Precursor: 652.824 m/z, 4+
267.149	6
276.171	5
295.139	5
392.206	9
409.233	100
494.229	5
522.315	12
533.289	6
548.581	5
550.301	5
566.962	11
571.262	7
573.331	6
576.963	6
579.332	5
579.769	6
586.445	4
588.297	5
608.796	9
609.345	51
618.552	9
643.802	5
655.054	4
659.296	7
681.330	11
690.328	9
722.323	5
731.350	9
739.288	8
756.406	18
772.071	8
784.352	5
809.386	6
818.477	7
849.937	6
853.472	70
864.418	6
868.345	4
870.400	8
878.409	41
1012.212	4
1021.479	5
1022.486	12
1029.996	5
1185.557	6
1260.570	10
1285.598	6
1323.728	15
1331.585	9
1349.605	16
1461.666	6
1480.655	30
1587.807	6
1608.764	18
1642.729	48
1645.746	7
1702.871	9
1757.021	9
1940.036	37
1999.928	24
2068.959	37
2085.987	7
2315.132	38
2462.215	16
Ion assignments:
267.149: a2
295.139: b2
392.206: y3-NH3
409.233: y3
522.315: y4
609.345: y5
681.330: b5
756.406: y6
853.472: y7
878.409: b13²⁺
1021.479: b8
1285.598: b10
1461.666: b11-H2O
1587.807: y12
1642.729: b12
1999.928: b15
2068.959: b16-H2O
Ranking:
  FFTREPQDTYH(+57.02)YLPFSLPHR, probability 0.70

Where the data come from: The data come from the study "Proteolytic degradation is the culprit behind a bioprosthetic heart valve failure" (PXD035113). Origin (species): Homo sapiens. Protein cleavage by trypsin. Analysis was carried out on maXis.